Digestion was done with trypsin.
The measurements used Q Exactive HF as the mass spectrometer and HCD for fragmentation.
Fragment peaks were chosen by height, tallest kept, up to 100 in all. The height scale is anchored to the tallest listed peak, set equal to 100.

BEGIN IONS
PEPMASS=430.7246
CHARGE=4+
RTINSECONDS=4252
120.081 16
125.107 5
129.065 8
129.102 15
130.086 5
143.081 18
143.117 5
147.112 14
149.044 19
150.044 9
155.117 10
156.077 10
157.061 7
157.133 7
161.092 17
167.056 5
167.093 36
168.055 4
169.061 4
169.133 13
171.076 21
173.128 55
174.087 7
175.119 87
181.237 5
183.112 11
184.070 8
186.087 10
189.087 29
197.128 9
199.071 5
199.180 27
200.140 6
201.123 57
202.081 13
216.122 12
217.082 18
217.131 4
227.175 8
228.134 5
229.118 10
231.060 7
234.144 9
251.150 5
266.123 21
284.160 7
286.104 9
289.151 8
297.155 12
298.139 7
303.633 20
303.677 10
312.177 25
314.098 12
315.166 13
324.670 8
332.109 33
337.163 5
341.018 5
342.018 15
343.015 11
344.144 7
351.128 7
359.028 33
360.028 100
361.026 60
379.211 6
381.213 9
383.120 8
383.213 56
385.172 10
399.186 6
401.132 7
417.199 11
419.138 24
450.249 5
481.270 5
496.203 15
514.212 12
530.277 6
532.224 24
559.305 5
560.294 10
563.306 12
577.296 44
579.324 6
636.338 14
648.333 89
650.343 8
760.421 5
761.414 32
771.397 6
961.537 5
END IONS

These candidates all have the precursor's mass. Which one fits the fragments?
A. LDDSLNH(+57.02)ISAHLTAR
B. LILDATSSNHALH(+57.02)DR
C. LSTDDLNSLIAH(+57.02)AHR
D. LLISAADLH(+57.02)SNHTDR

Answer: C, LSTDDLNSLIAH(+57.02)AHR. Matches among the b and y ions: 3 for A, 2 for B, 14 for C and 2 for D.

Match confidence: good, 90%
Annotation: 648.333 is y5; 175.119 is y1; 201.123 is b2; 383.213 is y3; 173.128 is a2; 577.296 is y4; 332.109 is internal TDD; 761.414 is y6; 312.177 is y2; 419.138 is internal STDD; 532.224 is b5; 315.166 is internal LNS; 514.212 is b5-H2O; 314.098 is internal TDD-H2O; 297.155 is internal LNS-H2O; 183.112 is b2-H2O; 417.199 is b4; 381.213 is y6++; 324.670 is y5++; 289.151 is y4++; 284.160 is b3-H2O; 344.144 is internal DDL; 399.186 is b4-H2O; 379.211 is internal IAH(+57.02); 450.249 is internal IAH(+57.02)A; 337.163 is internal AH(+57.02)A; 961.537 is y8; 481.270 is y8++